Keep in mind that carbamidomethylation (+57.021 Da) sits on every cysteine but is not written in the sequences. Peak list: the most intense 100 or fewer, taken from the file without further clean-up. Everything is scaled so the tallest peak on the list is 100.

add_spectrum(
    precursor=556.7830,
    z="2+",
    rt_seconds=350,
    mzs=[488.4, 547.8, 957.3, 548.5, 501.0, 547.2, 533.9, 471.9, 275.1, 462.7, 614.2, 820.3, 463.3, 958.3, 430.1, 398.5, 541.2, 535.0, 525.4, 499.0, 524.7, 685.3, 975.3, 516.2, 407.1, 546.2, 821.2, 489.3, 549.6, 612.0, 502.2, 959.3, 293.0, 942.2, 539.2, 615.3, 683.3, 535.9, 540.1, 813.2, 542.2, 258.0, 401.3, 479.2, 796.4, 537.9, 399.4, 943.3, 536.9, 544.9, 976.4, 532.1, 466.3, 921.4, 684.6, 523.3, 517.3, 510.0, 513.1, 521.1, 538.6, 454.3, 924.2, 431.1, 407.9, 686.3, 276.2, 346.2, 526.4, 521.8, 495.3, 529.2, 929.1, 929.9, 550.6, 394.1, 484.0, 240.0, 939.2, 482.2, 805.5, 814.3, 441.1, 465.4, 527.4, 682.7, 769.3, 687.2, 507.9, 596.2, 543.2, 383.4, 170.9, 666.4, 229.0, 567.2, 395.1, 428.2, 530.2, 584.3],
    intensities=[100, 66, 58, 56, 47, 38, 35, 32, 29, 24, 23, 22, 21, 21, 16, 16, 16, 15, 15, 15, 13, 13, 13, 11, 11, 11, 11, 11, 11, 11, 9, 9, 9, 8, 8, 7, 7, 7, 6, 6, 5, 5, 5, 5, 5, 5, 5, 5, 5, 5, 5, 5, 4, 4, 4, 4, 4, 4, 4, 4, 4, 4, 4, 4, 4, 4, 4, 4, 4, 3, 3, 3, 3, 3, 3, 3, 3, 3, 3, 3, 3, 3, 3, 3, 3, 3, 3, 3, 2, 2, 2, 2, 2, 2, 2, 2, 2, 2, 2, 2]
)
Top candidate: AVEQALAHHH (prob. 99%)
PTMs: none
Elemental formula: C48H73N17O14
Error: -0.8 ppm
Backbone bonds with an ion: 8 of 9
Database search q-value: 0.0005
Order taken from the database: A1-V2
Annotation: 170.9 [b(2)] | 275.1 [y(2)-H2O] | 293.0 [y(2)] | 407.1 [y(7)++] | 428.2 [b(4)] | 430.1 [y(3)] | 431.1 [y(3) isotope] | 462.7 [y(8)-H2O++] | 471.9 [y(8)++] | 501.0 [y(4)] | 502.2 [y(4) isotope] | 547.8 [prec-H2O++] | 548.5 [prec-NH3++] | 614.2 [y(5)] | 615.3 [y(5) isotope] | 683.3 [b(7)] | 685.3 [y(6)] | 686.3 [y(6) isotope] | 813.2 [y(7)] | 814.3 [y(7) isotope] | 820.3 [b(8)] | 821.2 [b(8) isotope] | 957.3 [b(9)] | 958.3 [b(9) isotope]

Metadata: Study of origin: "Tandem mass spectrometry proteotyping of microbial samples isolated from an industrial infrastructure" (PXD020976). The protease here was trypsin. Analysis was carried out on LTQ Orbitrap. MS2 resolution: low (0.5 m/z tolerance).